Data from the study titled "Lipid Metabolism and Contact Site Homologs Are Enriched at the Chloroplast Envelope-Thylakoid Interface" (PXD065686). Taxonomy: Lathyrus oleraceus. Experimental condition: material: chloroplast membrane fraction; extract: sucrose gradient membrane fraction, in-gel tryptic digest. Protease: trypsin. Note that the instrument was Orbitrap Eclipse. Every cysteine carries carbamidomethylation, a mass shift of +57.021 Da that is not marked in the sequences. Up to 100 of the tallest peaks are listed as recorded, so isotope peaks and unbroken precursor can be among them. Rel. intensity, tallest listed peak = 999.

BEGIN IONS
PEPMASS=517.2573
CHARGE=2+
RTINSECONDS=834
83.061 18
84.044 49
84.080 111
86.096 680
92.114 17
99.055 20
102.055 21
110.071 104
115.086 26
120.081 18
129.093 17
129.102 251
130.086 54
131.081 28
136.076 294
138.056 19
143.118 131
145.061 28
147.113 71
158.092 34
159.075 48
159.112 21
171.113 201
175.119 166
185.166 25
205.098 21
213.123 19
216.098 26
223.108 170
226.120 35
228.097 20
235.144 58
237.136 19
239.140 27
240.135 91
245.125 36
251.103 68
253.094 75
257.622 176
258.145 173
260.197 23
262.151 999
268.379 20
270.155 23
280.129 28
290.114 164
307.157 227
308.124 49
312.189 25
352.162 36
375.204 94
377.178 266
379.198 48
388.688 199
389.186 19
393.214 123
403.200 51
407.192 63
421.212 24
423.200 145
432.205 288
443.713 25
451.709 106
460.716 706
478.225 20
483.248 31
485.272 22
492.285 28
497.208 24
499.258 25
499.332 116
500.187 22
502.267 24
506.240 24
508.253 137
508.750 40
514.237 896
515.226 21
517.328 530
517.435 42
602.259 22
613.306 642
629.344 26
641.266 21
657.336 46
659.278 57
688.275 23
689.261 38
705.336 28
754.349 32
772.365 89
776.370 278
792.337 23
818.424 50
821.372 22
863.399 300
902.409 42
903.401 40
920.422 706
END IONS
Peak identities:
* 86.096 = imm(L/I)
* 110.071 = imm(H)
* 136.076 = imm(Y)
* 143.118 = a2
* 145.061 = internal GS
* 158.092 = y1-NH3
* 171.113 = b2
* 175.119 = y1
* 223.108 = internal SY-CO
* 237.136 = internal VH
* 240.135 = b3-H2O
* 245.125 = y2-NH3
* 251.103 = internal SY
* 253.094 = internal HD
* 257.622 = y4 2+
* 258.145 = b3
* 262.151 = y2
* 290.114 = internal GSY-H2O
* 307.157 = y5 2+
* 308.124 = internal GSY
* 352.162 = internal VHD
* 377.178 = y3
* 388.688 = y6 2+
* 393.214 = a4
* 403.200 = b4-H2O
* 407.192 = internal GSYV
* 421.212 = b4
* 423.200 = y7-H2O 2+
* 432.205 = y7 2+
* 451.709 = y8-H2O 2+
* 460.716 = y8 2+
* 497.208 = y4-NH3
* 502.267 = b5-H2O
* 508.253 = precursor-H2O 2+
* 508.750 = precursor-H2O 2+ isotope
* 514.237 = y4
* 515.226 = internal YVHD
* 613.306 = y5
* 629.344 = a6
* 657.336 = b6
* 754.349 = b7-H2O
* 772.365 = b7
* 776.370 = y6
* 863.399 = y7
* 902.409 = y8-H2O
* 903.401 = y8-NH3
* 920.422 = y8
Call: IGSYVHDSR
Confidence: 99%
Modifications: none
Calculated monoisotopic mass: 1032.4989 Da
Explained intensity: 79%
Bond coverage: 8 of 8
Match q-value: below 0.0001
Source protein: Elongation factor Ts, mitochondrial (EFTS, A0A9D4YQ80)
Organism: Pisum sativum
Precursor neutral mass: 1032.500 Da